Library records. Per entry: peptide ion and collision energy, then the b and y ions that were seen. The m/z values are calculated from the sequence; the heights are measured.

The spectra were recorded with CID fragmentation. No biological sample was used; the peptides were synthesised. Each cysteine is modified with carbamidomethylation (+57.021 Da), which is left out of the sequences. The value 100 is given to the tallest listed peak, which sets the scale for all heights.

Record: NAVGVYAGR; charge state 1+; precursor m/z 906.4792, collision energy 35
<pre>
• 285.156=30 (b3)
• 303.178=19 (y3)
• 342.177=70 (b4)
• 441.246=62 (b5)
• 466.241=74 (y4)
• 565.309=46 (y5)
• 604.309=53 (b6)
• 622.331=100 (y6)
• 675.346=35 (b7)
• 721.399=82 (y7)
• 732.367=29 (b8)
• 792.436=97 (y8)
</pre>

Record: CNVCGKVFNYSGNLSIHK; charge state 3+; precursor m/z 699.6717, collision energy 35
<pre>
• 199.132=1 (y3^2)
• 275.081=16 (b2)
• 284.172=5 (y2)
• 299.190=1 (y5^2)
• 356.211=4 (y6^2)
• 360.152=1 (b6^2)
• 374.149=20 (b3)
• 397.256=4 (y3)
• 409.686=2 (b7^2)
• 428.238=9 (y8^2)
• 483.220=3 (b8^2)
• 484.288=15 (y4)
• 509.769=8 (y9^2)
• 534.180=10 (b4)
• 540.242=9 (b9^2)
• 566.791=6 (y10^2)
• 597.372=7 (y5)
• 621.773=16 (b10^2)
• 640.325=16 (y11^2)
• 665.289=10 (b11^2)
• 689.859=20 (y12^2)
• 693.800=4 (b12^2)
• 711.415=7 (y6)
• 719.296=4 (b6)
• 750.822=5 (b13^2)
• 753.907=3 (y13^2)
• 768.436=36 (y7)
• 782.418=24 (y14^2)
• 807.364=10 (b14^2)
• 818.365=11 (b7)
• 850.880=5 (b15^2)
• 855.468=55 (y8)
• 862.433=100 (y15^2)
• 907.422=2 (b16^2)
• 911.967=72 (y16^2)
• 965.433=9 (b8)
• 968.989=6 (y17^2)
• 975.951=19 (b17^2)
• 1018.532=18 (y9)
• 1079.476=3 (b9)
• 1132.575=8 (y10)
• 1242.539=2 (b10)
• 1279.643=2 (y11)
• 1329.571=1 (b11)
• 1378.711=1 (y12)
• 1386.593=1 (b12)
• 1613.720=1 (b14)
</pre>

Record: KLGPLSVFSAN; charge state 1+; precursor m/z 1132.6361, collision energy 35
<pre>
• 396.261=1 (b4)
• 438.198=1 (y4)
• 509.345=6 (b5)
• 537.267=2 (y5)
• 596.377=7 (b6)
• 624.299=2 (y6)
• 695.445=35 (b7)
• 737.383=1 (y7)
• 834.436=8 (y8)
• 842.513=37 (b8)
• 891.457=21 (y9)
• 929.545=24 (b9)
• 1000.583=100 (b10)
• 1004.541=11 (y10)
</pre>

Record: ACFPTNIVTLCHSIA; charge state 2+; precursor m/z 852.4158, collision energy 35
<pre>
• 290.171=1 (y3)
• 379.143=15 (b3)
• 401.200=1 (y7^2)
• 427.230=9 (y4)
• 476.196=2 (b4)
• 507.276=1 (y9^2)
• 577.244=5 (b5)
• 587.261=25 (y5)
• 663.348=20 (y12^2)
• 691.287=11 (b6)
• 700.345=25 (y6)
• 707.834=9 (b12^2)
• 736.882=73 (y13^2)
• 751.350=15 (b13^2)
• 801.392=83 (y7)
• 804.371=38 (b7)
• 807.892=100 (b14^2)
• 816.897=7 (y14^2)
• 900.461=70 (y8)
• 903.439=26 (b8)
• 1004.487=11 (b9)
• 1013.545=18 (y9)
• 1117.571=14 (b10)
• 1127.588=19 (y10)
• 1228.635=7 (y11)
• 1277.602=6 (b11)
• 1325.688=96 (y12)
• 1414.661=1 (b12)
• 1472.757=18 (y13)
• 1501.693=1 (b13)
• 1614.777=1 (b14)
</pre>

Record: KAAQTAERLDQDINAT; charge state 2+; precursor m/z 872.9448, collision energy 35
<pre>
• 271.176=1 (b3)
• 305.146=1 (y3)
• 399.235=1 (b4)
• 418.230=1 (y4)
• 485.277=1 (b9^2)
• 500.283=3 (b5)
• 523.267=1 (y9^2)
• 533.257=2 (y5)
• 542.791=3 (b10^2)
• 571.320=5 (b6)
• 606.820=4 (b11^2)
• 623.307=3 (y11^2)
• 661.315=8 (y6)
• 664.334=37 (b12^2)
• 700.362=5 (b7)
• 720.876=41 (b13^2)
• 773.379=3 (y14^2)
• 776.342=2 (y7)
• 777.897=50 (b14^2)
• 813.416=100 (b15^2)
• 856.464=17 (b8)
• 889.426=1 (y8)
• 969.548=5 (b9)
• 1045.527=6 (y9)
• 1084.575=32 (b10)
• 1174.570=3 (y10)
• 1212.633=8 (b11)
• 1245.607=3 (y11)
• 1327.660=10 (b12)
• 1346.655=4 (y12)
• 1440.744=7 (b13)
• 1474.713=1 (y13)
• 1545.750=3 (y14)
• 1554.787=1 (b14)
• 1616.787=4 (y15)
</pre>

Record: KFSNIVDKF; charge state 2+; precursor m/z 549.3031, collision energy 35
<pre>
• 166.086=11 (y1)
• 239.126=1 (b4^2)
• 276.171=11 (b2)
• 294.181=41 (y2)
• 311.184=1 (y5^2)
• 345.203=3 (b6^2)
• 363.203=6 (b3)
• 368.205=3 (y6^2)
• 409.208=23 (y3)
• 466.764=26 (b8^2)
• 477.246=7 (b4)
• 485.256=39 (y8^2)
• 508.277=21 (y4)
• 590.330=24 (b5)
• 621.361=4 (y5)
• 689.398=54 (b6)
• 735.404=4 (y6)
• 804.425=100 (b7)
• 822.436=40 (y7)
• 932.520=31 (b8)
• 969.504=63 (y8)
</pre>

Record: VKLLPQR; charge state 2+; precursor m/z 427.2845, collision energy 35
<pre>
• 175.119=1 (y1)
• 227.673=1 (b4^2)
• 228.171=23 (b2)
• 276.199=1 (b5^2)
• 303.178=1 (y2)
• 341.255=8 (b3)
• 377.750=21 (y6^2)
• 400.230=36 (y3)
• 454.339=10 (b4)
• 513.314=26 (y4)
• 551.392=1 (b5)
• 626.398=100 (y5)
• 679.450=1 (b6)
• 754.493=1 (y6)
</pre>

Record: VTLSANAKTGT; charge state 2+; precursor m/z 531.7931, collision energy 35
<pre>
• 177.087=3 (y2)
• 201.123=25 (b2)
• 239.137=1 (y5^2)
• 278.135=7 (y3)
• 296.158=43 (y6^2)
• 314.207=5 (b3)
• 331.677=1 (y7^2)
• 375.193=1 (y8^2)
• 393.229=1 (b8^2)
• 401.239=21 (b4)
• 406.230=31 (y4)
• 431.735=90 (y9^2)
• 443.753=3 (b9^2)
• 472.264=50 (b10^2)
• 472.277=50 (b5)
• 477.267=31 (y5)
• 482.259=17 (y10^2)
• 586.320=9 (b6)
• 591.310=82 (y6)
• 657.357=12 (b7)
• 662.347=55 (y7)
• 749.379=100 (y8)
• 785.452=28 (b8)
• 862.463=84 (y9)
• 886.499=19 (b9)
• 943.521=17 (b10)
• 963.511=7 (y10)
</pre>

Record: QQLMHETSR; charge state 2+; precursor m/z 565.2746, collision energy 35
<pre>
• 175.119=42 (y1)
• 257.124=20 (b2)
• 262.151=7 (y2)
• 363.199=40 (y3)
• 370.208=18 (b3)
• 384.179=5 (b6^2)
• 434.703=20 (b7^2)
• 437.216=78 (y7^2)
• 478.219=16 (b8^2)
• 492.241=100 (y4)
• 501.245=53 (y8^2)
• 501.249=53 (b4)
• 629.300=84 (y5)
• 638.308=7 (b5)
• 760.341=57 (y6)
• 767.350=21 (b6)
• 868.398=20 (b7)
• 873.425=91 (y7)
• 955.430=21 (b8)
• 1001.483=6 (y8)
</pre>

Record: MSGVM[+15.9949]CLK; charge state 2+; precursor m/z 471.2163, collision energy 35
<pre>
• 147.113=3 (y1)
• 219.080=26 (b2)
• 260.197=1 (y2)
• 276.101=4 (b3)
• 284.135=1 (y4^2)
• 333.669=1 (y5^2)
• 362.180=8 (y6^2)
• 375.170=9 (b4)
• 405.696=18 (y7^2)
• 420.228=6 (y3)
• 522.205=2 (b5)
• 567.263=34 (y4)
• 666.331=7 (y5)
• 682.236=2 (b6)
• 723.353=100 (y6)
• 795.320=9 (b7)
• 810.385=67 (y7)
</pre>

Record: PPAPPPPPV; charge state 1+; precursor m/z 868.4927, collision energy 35
<pre>
• 266.150=1 (b3)
• 312.192=37 (y3)
• 363.203=4 (b4)
• 409.245=78 (y4)
• 460.255=5 (b5)
• 506.297=80 (y5)
• 557.308=5 (b6)
• 603.350=100 (y6)
• 654.361=1 (b7)
• 674.387=18 (y7)
• 751.414=1 (b8)
• 771.440=2 (y8)
</pre>

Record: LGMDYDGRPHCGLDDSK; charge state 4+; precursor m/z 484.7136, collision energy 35
<pre>
• 147.113=3 (y1)
• 171.113=21 (b2)
• 175.090=4 (y3^2)
• 234.145=100 (y2)
• 289.145=1 (y5^2)
• 302.153=5 (b3)
• 311.136=2 (y8^3)
• 343.487=1 (y9^3)
• 349.172=9 (y3)
• 381.506=5 (b10^3)
• 395.521=3 (y10^3)
• 397.671=29 (y7^2)
• 417.180=23 (b4)
• 434.850=10 (b11^3)
• 452.870=11 (y12^3)
• 464.199=9 (y4)
• 466.201=41 (y8^2)
• 491.552=2 (b13^3)
• 503.227=2 (b9^2)
• 507.225=85 (y13^3)
• 514.727=4 (y9^2)
• 577.283=5 (y5)
• 580.244=5 (b5)
• 592.777=2 (y10^2)
• 597.247=3 (b16^3)
• 621.288=27 (y11^2)
• 634.304=23 (y6)
• 678.802=32 (y12^2)
• 680.282=6 (b12^2)
• 695.271=38 (b6)
• 736.824=1 (b13^2)
• 752.292=1 (b7)
• 760.333=28 (y13^2)
• 794.335=7 (y7)
• 794.338=7 (b14^2)
• 817.847=41 (y14^2)
• 851.851=3 (b15^2)
• 883.367=1 (y15^2)
• 895.367=1 (b16^2)
• 908.393=1 (b8)
• 911.878=1 (y16^2)
• 931.394=1 (y8)
• 1005.446=1 (b9)
• 1028.447=1 (y9)
• 1142.505=1 (b10)
• 1241.569=1 (y11)
</pre>

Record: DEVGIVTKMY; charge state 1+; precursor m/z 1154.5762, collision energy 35
<pre>
• 344.145=2 (b3)
• 401.167=7 (b4)
• 441.217=7 (y3)
• 514.251=14 (b5)
• 542.264=15 (y4)
• 613.319=12 (b6)
• 641.333=10 (y5)
• 714.367=14 (b7)
• 754.417=2 (y6)
• 811.438=7 (y7)
• 842.462=8 (b8)
• 910.507=14 (y8)
• 973.502=100 (b9)
• 1039.549=13 (y9)
</pre>